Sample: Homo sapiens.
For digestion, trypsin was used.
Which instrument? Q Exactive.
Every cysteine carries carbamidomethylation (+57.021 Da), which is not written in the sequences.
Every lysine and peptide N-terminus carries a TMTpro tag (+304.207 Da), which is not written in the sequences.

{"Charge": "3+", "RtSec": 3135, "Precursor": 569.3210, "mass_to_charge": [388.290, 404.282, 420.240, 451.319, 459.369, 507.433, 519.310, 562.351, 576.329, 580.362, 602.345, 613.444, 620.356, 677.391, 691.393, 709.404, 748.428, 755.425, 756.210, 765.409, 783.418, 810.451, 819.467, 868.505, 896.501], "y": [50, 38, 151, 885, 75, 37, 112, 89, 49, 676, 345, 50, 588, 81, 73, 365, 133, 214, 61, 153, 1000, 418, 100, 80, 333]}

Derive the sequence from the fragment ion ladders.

The precursor m/z of 569.3210 at charge 3+ translates to a neutral mass of 1704.941 Da.

From the C-terminus, the y series, with water plus one proton (19.018) as its origin:
y1 451.319: +432.301 = K(+304.21)
y2 580.362: +129.043 = E
y3 709.404: +129.042 = E
y4 810.451: +101.047 = T
Gap between the last y ion and the whole peptide (MH+): 895.50 = residues not identified by this step

Reading from the N-terminal end, the b series starts at a proton (1.007):
b1 420.240: +419.233 = D with the terminal +304.21
b2 519.310: +99.070 = V
b3 620.356: +101.046 = T
b4 783.418: +163.062 = Y
b5 896.501: +113.083 = L/I

The matched peptide is DVTYLTEEK, calculated mass 1704.943 Da. The ladders do not distinguish L from I.

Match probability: 99%
Fragment annotation: 420.240 = b(1), 451.319 = y(1), 519.310 = b(2), 562.351 = y(2)-H2O, 580.362 = y(2), 602.345 = b(3)-H2O, 620.356 = b(3), 691.393 = y(3)-H2O, 709.404 = y(3), 755.425 = a(4), 765.409 = b(4)-H2O, 783.418 = b(4), 810.451 = y(4), 868.505 = a(5), 896.501 = b(5)